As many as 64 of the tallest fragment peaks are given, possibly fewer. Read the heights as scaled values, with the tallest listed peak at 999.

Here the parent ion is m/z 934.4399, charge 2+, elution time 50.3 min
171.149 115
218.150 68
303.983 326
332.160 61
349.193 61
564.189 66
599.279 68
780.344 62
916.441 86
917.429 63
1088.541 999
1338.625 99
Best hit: VVDTDSYPSDQAQLMAK [fairly high]
PTMs: none | Formula: C79H126N20O30S | Error: -0.9 ppm | Intensity explained: 71% | Cleavages seen: 4 of 16 | Observed mass: 1866.865 Da | Order taken from the database: V1-D5, S6-Y7, P8-L14, A16-K17
Peak annotations: a2 (171.149); y2 (218.150); y3-17 (332.160); y3 (349.193); b7 (780.344); y10 (1088.541); y12 (1338.625)

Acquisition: The sample was obtained from Danio rerio. Sample conditions: material: photoreceptor outer segments (retina); genotype: bbs1 knockout; time: adult, 5 months; extract: sucrose gradient enriched outer segments. The digest was prepared with trypsin. Acquisition: HCD on Q Exactive HF.